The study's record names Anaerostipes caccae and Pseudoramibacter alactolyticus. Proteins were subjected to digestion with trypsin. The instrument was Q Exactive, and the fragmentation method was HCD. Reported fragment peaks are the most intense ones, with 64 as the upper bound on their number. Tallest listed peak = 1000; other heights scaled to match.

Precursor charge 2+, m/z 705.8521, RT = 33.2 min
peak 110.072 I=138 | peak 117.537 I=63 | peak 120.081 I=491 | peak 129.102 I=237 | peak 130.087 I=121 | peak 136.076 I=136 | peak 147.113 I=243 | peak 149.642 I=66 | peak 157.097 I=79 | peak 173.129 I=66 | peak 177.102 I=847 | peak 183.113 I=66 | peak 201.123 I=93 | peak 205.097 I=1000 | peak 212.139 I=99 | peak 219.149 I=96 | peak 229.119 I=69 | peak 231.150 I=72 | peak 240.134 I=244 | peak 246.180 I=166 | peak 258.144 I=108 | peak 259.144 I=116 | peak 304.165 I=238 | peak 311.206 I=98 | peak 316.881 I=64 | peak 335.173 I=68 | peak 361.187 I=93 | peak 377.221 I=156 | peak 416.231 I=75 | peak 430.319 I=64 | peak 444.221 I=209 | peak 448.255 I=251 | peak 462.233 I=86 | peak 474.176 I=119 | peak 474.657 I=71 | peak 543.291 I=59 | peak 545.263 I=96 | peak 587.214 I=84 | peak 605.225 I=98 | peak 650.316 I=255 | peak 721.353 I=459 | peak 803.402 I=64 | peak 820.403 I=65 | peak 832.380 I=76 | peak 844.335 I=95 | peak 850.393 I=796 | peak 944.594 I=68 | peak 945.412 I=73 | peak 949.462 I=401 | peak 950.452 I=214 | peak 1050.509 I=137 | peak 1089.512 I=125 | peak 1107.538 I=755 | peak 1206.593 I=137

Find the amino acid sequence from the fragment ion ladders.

The neutral mass calculated from the precursor m/z 705.8521 and charge 2+ is 1409.690 Da.

The y series goes from the C-terminus, and its starting value is water plus a proton (19.018):
y1 147.113: +128.095 = K
y2 246.180: +99.067 = V
y3 377.221: +131.041 = M
y4 448.255: +71.034 = A
y6 650.316: +202.061 = a gap that may be A + M, or D + S (this step gives no order)
y7 721.353: +71.037 = A
y8 850.393: +129.040 = E
y9 949.462: +99.069 = V
y10 1050.509: +101.047 = T
y11 1107.538: +57.029 = G
y12 1206.593: +99.055 = V
The gap from the last y ion to the whole peptide (MH+) is 204.10, which corresponds to a gap that may be F + G (this step gives no order)

The b series goes from the N-terminus, and its starting value is a proton (1.007):
b2 205.097: +204.090 = a gap that may be F + G (this step gives no order)
b3 304.165: +99.068 = V
b4 361.187: +57.022 = G
b5 462.233: +101.046 = T

From these steps alone: <204.090>VGTVEA<202.061>AMVK.

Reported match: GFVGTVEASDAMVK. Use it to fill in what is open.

Gap 204.090 -> GF (204.090)
Gap 202.061 -> SD (202.059)
The whole peptide comes to 1409.686 Da, against 1409.690 measured.

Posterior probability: 99%
Peaks accounted for: 147.113: y1, 246.180: y2, 377.221: y3, 448.255: y4, 650.316: y6, 721.353: y7, 850.393: y8, 949.462: y9, 1050.509: y10, 1107.538: y11, 1206.593: y12, 205.097: b2, 304.165: b3, 361.187: b4, 462.233: b5, 129.102: y1-H2O, 130.087: y1-NH3, 832.380: y8-H2O, 1089.512: y11-H2O, 545.263: y11-H2O^2, 444.221: b5-H2O, 543.291: b6-H2O, 177.102: a2, 157.097: int. VG, 173.129: int. TV-CO, 183.113: int. TV-H2O, 201.123: int. TV, 229.119: int. VE, 240.134: int. VGT-H2O, 258.144: int. VGT, 120.081: imm. F